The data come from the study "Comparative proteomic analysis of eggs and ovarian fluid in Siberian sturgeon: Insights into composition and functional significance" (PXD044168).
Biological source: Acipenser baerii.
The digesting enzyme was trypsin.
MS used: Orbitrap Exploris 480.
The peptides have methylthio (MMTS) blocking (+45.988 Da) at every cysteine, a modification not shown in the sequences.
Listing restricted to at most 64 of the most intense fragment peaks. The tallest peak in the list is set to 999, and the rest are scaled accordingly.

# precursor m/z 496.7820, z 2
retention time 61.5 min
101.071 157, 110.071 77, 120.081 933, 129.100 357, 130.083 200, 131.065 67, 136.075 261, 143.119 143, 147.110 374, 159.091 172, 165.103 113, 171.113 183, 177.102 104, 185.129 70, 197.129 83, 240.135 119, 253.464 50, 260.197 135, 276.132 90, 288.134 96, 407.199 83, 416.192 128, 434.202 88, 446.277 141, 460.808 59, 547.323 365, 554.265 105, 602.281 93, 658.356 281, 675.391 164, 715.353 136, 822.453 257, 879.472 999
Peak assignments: 147.110: y1 +K, 260.197: y2 +L, 446.277: y3 +W, 547.323: y4 +T, 822.453: y6 +FQ, 879.472: y7 +G, 171.113: b2 +LG, 658.356: y5-NH3, 715.353: b6-H2O, 143.119: a2, 288.134: TW internal, 416.192: QTW internal, 434.202: GFQT internal, 101.071: immonium Q, 120.081: immonium F, 159.091: immonium W
Proposed sequence: LGFQTWLK, secure
PTMs: none
Formula: C49H73N11O11
Monoisotopic mass: 991.5491 Da
Precursor mass error: +0.3 ppm
Bond coverage: 6 of 7
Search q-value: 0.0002